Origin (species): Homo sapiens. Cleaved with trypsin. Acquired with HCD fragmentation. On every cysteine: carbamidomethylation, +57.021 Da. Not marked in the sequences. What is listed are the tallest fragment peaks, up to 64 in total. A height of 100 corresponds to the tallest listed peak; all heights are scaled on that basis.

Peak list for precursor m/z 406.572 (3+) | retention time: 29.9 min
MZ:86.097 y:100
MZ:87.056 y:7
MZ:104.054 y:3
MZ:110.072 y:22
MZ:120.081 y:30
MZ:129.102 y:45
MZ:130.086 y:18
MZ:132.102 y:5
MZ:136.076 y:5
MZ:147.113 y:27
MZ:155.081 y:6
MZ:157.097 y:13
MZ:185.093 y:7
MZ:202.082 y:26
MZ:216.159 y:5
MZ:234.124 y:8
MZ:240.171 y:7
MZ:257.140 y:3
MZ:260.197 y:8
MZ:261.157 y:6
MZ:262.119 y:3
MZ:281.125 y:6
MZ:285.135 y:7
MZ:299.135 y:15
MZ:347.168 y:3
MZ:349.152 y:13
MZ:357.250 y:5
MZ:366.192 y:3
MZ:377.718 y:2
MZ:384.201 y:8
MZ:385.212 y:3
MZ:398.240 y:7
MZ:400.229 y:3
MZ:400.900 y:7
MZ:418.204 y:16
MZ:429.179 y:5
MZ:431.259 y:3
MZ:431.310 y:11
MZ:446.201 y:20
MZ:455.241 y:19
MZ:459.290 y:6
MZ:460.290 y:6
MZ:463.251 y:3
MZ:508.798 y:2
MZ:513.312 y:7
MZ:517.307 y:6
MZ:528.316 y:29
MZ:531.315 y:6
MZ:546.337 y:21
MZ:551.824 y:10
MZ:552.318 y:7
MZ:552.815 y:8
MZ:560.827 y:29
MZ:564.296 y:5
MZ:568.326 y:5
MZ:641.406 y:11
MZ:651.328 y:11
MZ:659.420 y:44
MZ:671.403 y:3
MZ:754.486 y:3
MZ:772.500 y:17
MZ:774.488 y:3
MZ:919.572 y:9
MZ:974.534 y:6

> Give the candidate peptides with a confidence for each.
{"PSNFLLDRKK": "99%"}

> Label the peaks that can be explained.
86.097: L/I immonium, 87.056: N immonium, 120.081: F immonium, 129.102: y1-H2O, 130.086: y1-NH3, 147.113: y1, 157.097: a2, 185.093: b2, 202.082: int(SN), 216.159: y3²⁺, 234.124: int(NF-CO), 262.119: int(NF), 281.125: b3-H2O, 299.135: b3, 349.152: int(SNF), 400.229: int(DRK), 400.900: precursor-NH3³⁺, 429.179: b4-NH3, 431.310: y3, 446.201: b4, 460.290: y7²⁺, 463.251: b8-H2O²⁺, 508.798: y8-NH3²⁺, 513.312: int(LDRK), 517.307: y8²⁺, 546.337: y4, 551.824: y9-H2O²⁺, 552.318: y9-NH3²⁺, 552.815: y9-NH3²⁺ M+1, 560.827: y9²⁺, 641.406: y5-H2O, 659.420: y5, 754.486: y6-H2O, 772.500: y6, 919.572: y7

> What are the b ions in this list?
b2, b3 and b4.